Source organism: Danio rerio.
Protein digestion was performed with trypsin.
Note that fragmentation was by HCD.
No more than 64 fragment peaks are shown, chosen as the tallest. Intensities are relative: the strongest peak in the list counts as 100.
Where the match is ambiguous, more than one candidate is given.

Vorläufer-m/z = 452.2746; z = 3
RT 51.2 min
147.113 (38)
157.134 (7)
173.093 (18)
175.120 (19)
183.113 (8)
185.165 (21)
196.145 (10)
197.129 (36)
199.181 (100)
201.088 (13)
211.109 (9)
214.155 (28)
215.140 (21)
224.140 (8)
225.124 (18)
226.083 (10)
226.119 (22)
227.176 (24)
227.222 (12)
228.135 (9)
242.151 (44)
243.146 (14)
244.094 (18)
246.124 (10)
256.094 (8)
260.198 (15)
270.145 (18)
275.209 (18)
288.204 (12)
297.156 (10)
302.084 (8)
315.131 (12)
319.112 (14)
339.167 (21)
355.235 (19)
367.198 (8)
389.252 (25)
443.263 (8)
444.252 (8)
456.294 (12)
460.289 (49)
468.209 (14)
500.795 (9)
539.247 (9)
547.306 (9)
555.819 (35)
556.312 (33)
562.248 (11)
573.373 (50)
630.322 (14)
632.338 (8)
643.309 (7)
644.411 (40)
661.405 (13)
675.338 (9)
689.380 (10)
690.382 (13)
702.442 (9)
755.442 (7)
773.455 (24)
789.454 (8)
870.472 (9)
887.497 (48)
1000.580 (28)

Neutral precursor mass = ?
Subtract 1.00728 from the m/z and multiply the result by 3: 1353.802 Da.

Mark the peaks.
147.113 -> y1, 173.093 -> internal EA-CO, 199.181 -> a2, 201.088 -> internal EA, 214.155 -> internal LQ-CO, 226.083 -> internal NE-H2O, 227.176 -> b2, 228.135 -> internal LN, 242.151 -> internal LQ, 243.146 -> internal NK, 244.094 -> internal NE, 275.209 -> y2, 315.131 -> internal NEA, 355.235 -> b3, 389.252 -> y3, 443.263 -> y4-NH3, 444.252 -> y8++, 460.289 -> y4, 500.795 -> y9++, 555.819 -> y10-H2O++, 556.312 -> y10-NH3++, 573.373 -> y5, 644.411 -> y6, 755.442 -> y7-H2O, 773.455 -> y7, 870.472 -> y8-NH3, 887.497 -> y8, 1000.580 -> y9

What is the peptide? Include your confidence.
1) LLQLNEALANKK (prob. 0.99)

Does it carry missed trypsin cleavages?
1, C-terminal to K11.

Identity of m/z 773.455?
What appears at m/z 773.455 is y7, namely the last 7 residues (EALANKK), charge 1+.

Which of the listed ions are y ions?
y1, y2, y3, y4, y5, y6, y7, y8 and y9.

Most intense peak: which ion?
m/z: 199.181 | Ion: a2 | Description: the first 2 residues (LL), charge 1+, minus CO